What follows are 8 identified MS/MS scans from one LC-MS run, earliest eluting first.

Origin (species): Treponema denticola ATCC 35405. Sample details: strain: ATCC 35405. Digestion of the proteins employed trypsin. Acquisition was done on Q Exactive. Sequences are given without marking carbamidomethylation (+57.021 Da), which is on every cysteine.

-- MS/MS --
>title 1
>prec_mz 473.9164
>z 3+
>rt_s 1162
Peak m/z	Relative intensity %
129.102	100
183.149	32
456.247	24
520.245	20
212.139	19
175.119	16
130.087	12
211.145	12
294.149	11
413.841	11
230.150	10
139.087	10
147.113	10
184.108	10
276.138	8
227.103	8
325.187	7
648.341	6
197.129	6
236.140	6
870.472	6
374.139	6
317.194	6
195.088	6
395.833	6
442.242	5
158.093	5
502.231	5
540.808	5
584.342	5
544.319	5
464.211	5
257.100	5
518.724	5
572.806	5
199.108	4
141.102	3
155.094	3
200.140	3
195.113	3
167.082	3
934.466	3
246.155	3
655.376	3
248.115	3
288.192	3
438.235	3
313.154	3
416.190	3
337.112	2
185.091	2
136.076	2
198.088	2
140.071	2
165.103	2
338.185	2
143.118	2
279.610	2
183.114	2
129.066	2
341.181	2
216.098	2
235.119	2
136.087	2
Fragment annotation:
y1 147.113
y2 294.149
y4 520.245
y5 648.341
y8 934.466
y10^2 572.806
b2 276.138
y1-H2O 129.102
y1-NH3 130.087
y2-CH4SO 230.150
y4-CH4SO 456.247
y4-H2O 502.231
y5-CH4SO 584.342
y6-CH4SO 655.376
y8-CH4SO 870.472
y10-CH4SO^2 540.808
b2-CH4SO 212.139
b8-NH3^2 442.242
Possible identities:
1) M[Oxidation]KPINTAKPEM[Oxidation]K [0.99]
Precursor mass error: +0.9 ppm
Explained intensity: 53%
From protein: ABC transporter, ATP-binding/permease protein (TDE_0359, Q73QT4)
Observed mass: 1418.727 Da

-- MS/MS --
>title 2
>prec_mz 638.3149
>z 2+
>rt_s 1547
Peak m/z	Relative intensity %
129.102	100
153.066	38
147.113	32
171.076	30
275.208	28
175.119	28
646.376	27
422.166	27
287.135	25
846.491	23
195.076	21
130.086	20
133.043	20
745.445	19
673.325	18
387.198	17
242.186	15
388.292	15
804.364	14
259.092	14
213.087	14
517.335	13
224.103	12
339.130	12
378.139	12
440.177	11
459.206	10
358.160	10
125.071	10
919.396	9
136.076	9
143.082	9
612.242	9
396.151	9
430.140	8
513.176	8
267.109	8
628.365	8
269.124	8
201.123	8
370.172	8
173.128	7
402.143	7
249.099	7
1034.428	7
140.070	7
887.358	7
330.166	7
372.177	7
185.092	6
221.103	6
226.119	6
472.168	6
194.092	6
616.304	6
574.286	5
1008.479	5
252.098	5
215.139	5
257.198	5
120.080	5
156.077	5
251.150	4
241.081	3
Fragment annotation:
y1 147.113
y2 275.208
y3 388.292
y4 517.335
y5 646.376
y6 745.445
y7 846.491
b2 213.087
b4 430.140
y1-H2O 129.102
y1-NH3 130.086
y2-H2O 257.198
y5-H2O 628.365
y10-NH3^2 574.286
b2-H2O 195.076
b3-H2O 252.098
b5-H2O 513.176
b6-H2O 612.242
a2 185.092
a4 402.143
int TVE 330.166
int VEE 358.160
int EEL 372.177
int TVEE 459.206
imm C(cam) 133.043
Possible identities:
1) [Gln->pyro-Glu]-QTGCTVEELKK [0.99]
Precursor mass error: -1.9 ppm
Explained intensity: 49%
From protein: peptidylprolyl isomerase (TDE_1658, Q73M52)
Observed mass: 1274.615 Da

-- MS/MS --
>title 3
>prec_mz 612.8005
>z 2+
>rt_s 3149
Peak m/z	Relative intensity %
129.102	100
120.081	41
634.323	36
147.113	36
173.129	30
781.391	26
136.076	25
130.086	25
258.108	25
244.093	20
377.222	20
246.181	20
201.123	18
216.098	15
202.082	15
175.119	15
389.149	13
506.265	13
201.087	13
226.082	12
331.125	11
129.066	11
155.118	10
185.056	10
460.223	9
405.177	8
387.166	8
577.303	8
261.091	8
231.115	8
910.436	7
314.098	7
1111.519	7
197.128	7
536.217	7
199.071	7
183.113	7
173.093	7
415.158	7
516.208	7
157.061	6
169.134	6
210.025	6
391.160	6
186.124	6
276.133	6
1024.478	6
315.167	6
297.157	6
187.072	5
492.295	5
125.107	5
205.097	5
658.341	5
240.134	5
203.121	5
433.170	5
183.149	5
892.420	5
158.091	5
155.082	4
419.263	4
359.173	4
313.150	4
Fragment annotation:
y1 147.113
y2 246.181
y3 377.222
y4 506.265
y5 577.303
y6 634.323
y7 781.391
y8 910.436
y9 1024.478
y10 1111.519
b2 201.123
b3 315.167
y1-H2O 129.102
y1-NH3 130.086
y8-H2O 892.420
b2-H2O 183.113
b3-H2O 297.157
a2 173.129
int GAE 258.108
int FGA 276.133
int SNE 331.125
int GAEM 389.149
int NEF 391.160
int EFGA 405.177
imm F 120.081
Possible identities:
1) LSNEFGAEMVK [0.99]
Precursor mass error: +0.7 ppm
Explained intensity: 60%
From protein: Oligoendopeptidase F, putative (TDE_2738, Q73J38)
Observed mass: 1223.586 Da

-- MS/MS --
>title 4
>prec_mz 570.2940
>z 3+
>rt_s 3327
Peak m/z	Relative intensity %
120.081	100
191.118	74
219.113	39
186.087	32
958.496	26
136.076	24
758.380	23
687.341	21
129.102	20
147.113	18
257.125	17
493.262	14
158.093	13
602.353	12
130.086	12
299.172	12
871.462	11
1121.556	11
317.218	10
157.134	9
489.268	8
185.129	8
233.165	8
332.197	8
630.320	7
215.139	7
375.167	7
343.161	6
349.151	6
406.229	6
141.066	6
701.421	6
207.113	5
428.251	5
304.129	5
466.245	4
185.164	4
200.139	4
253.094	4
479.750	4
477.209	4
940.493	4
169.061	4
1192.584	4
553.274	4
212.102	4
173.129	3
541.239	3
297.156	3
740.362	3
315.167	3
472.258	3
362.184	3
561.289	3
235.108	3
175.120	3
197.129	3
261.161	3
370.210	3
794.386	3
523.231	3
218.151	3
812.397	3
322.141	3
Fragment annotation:
y1 147.113
y2 218.151
y4 406.229
y5 493.262
y6 630.320
y7 687.341
y8 758.380
y9 871.462
y10 958.496
y10^2 479.750
y11 1121.556
y11^2 561.289
y12 1192.584
b2 219.113
b3 332.197
y1-H2O 129.102
y1-NH3 130.086
y2-H2O 200.139
y8-H2O 740.362
y10-H2O 940.493
a2 191.118
int LA-CO 157.134
int AN-CO 158.093
int LA 185.129
int AN 186.087
int AY-CO 207.113
int FL-CO 233.165
int AY 235.108
int ANA 257.125
int FL 261.161
int LAN 299.172
int AYS-H2O 304.129
int AYS 322.141
int NAY 349.151
int LANA 370.210
imm F 120.081
imm Y 136.076
Possible identities:
1) AFLANAYSLAGHSSTAK [0.99]
Precursor mass error: +1.2 ppm
Explained intensity: 81%
From protein: Alpha-2-macroglobulin family protein (TDE_2137, Q73KT0)
Observed mass: 1707.860 Da
Probably mixed in: ELHDKGVNLVLGDGIK (3+), giving y3 317.218, y5 489.268, y6 602.353, y7 701.421

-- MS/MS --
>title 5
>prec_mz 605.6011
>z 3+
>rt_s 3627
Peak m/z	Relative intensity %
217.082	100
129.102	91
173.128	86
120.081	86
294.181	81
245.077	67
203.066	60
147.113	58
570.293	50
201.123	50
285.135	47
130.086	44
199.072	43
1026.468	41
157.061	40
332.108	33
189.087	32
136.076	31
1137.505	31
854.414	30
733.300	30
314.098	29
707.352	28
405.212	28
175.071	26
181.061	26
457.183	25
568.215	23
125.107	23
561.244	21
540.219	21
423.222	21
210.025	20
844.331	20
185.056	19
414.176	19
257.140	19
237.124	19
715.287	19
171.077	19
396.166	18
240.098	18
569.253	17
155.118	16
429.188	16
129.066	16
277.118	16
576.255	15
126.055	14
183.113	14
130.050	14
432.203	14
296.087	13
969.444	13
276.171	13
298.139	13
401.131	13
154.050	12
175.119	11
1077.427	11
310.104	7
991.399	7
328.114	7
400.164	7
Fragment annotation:
y1 147.113
y2 294.181
y3 423.222
y4 570.293
y5 707.352
y6 854.414
y7 969.444
y8 1026.468
b2 201.123
y1-H2O 129.102
y1-NH3 130.086
y2-H2O 276.171
y3-H2O 405.212
y9-NH3 1137.505
y9-NH3^2 569.253
b2-H2O 183.113
b3-H2O 298.139
a2 173.128
int SDE-H2O 314.098
int SDE 332.108
int HFE-H2O 396.166
int DFH 400.164
int HFE 414.176
int FHF 432.203
int GDFH 457.183
int FHFE 561.244
imm F 120.081
Possible identities:
1) LSDESEQGDFHFEFK [0.99]
Precursor mass error: +1.1 ppm
Explained intensity: 51%
From protein: DNA-directed RNA polymerase subunit alpha (rpoA, Q73PK8)
Observed mass: 1813.781 Da

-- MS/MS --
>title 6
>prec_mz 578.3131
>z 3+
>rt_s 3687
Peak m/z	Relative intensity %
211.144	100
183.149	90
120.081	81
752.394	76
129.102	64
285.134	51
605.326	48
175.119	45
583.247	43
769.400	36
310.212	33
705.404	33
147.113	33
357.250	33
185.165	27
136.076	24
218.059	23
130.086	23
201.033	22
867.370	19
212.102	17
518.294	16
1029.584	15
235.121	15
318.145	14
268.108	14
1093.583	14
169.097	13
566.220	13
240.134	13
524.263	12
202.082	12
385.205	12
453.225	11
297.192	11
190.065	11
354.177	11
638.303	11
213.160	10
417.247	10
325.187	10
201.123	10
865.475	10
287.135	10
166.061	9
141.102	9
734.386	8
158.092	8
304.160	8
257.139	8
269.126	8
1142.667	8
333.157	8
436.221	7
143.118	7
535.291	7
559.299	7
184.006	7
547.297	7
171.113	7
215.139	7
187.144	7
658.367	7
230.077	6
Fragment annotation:
y1 147.113
y4 436.221
y5 535.291
y7 769.400
y7^2 385.205
y11 1093.583
y11^2 547.297
b2 218.059
y1-H2O 129.102
y1-NH3 130.086
y2-NH3 201.123
y7-CH4SO 705.404
y11-CH4SO 1029.584
y12-CH4SO 1142.667
a2 190.065
Possible identities:
1) GCPLVIGGPLPHVM[Oxidation]AAK [0.90]
Precursor mass error: +0.6 ppm
Explained intensity: 23%
From protein: Serine hydroxymethyltransferase (glyA, Q73JA7)
Observed mass: 1731.917 Da
Probably mixed in: FHPAANNDIFSTIER (3+), giving y1 175.119, b2 285.134, y2 304.160, y3 417.247, b4 453.225, y4 518.294, b5 524.263, y5 605.326, b6 638.303, y6 752.394, y7 865.475, b8 867.370

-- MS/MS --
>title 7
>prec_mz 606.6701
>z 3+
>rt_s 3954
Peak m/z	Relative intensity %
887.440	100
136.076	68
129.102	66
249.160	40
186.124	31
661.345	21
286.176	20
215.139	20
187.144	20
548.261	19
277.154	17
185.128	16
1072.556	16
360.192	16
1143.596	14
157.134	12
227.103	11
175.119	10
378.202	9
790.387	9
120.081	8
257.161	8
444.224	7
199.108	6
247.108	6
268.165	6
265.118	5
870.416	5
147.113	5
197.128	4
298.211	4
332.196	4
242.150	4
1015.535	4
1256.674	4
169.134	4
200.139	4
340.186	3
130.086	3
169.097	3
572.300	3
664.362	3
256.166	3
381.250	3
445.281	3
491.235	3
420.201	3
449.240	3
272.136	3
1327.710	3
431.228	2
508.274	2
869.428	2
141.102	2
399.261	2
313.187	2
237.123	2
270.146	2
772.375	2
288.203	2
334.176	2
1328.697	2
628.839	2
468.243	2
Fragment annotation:
y1 175.119
y3 420.201
y4 491.235
y5 548.261
y6 661.345
y7 790.387
y8 887.440
y8^2 444.224
y9 1015.535
y9^2 508.274
y10 1072.556
y11 1143.596
y11^2 572.300
y12 1256.674
y12^2 628.839
y13 1327.710
y13^2 664.362
b2 277.154
b3 378.202
y2-NH3 272.136
y7-H2O 772.375
y8-H2O 869.428
y8-NH3 870.416
b3-H2O 360.192
a2 249.160
int LA-CO 157.134
int LA 185.128
int GK 186.124
int TL-CO 187.144
int TL-H2O 197.128
int PE-CO 199.108
int TL 215.139
int PE 227.103
int YT-CO 237.123
int LAG 242.150
int YT-H2O 247.108
int ALA 256.166
int AGK 257.161
int YT 265.118
int TLA-H2O 268.165
int TLA 286.176
int LAL 298.211
int ALAG 313.187
int PEI 340.186
int TLAL 399.261
int YTLA 449.240
int PEIGA 468.243
imm Y 136.076
Possible identities:
1) LYTLALAGKPEIGAMNR [0.99]
Precursor mass error: +0.8 ppm
Explained intensity: 83%
From protein: Alpha-2-macroglobulin family protein (TDE_2137, Q73KT0)
Observed mass: 1816.988 Da

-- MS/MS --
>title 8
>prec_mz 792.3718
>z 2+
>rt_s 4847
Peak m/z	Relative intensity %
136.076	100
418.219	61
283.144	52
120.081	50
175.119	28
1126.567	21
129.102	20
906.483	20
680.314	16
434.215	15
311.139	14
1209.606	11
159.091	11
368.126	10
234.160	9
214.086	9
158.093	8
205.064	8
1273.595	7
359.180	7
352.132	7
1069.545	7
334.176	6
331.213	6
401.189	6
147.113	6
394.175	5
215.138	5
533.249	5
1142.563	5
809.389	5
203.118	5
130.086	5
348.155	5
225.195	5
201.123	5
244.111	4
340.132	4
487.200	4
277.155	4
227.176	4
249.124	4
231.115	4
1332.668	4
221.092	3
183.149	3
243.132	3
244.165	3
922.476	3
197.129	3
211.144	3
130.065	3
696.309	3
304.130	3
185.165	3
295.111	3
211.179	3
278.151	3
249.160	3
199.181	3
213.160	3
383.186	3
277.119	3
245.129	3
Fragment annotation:
y1 175.119
y3 418.219
y4 533.249
y5 680.314
y7 906.483
y8 1069.545
y9 1126.567
y10 1273.595
b2 311.139
y1-NH3 158.093
y3-NH3 401.189
y10-CH4SO 1209.606
b3-CH4SO 394.175
a2 283.144
int LL-CO 199.181
int M[Oxidation]G 205.064
int GY 221.092
int LL 227.176
int YL-CO 249.160
int YL 277.155
int FM[Oxidation] 295.111
int GYL 334.176
int FM[Oxidation]G 352.132
int M[Oxidation]GY 368.126
imm F 120.081
imm Y 136.076
imm W 159.091
Possible identities:
1) YFM[Oxidation]GYLLFDGWR [0.99]
Precursor mass error: +0.7 ppm
Explained intensity: 72%
From protein: Flagellar filament outer layer protein (flaA, Q73M00)
Observed mass: 1582.729 Da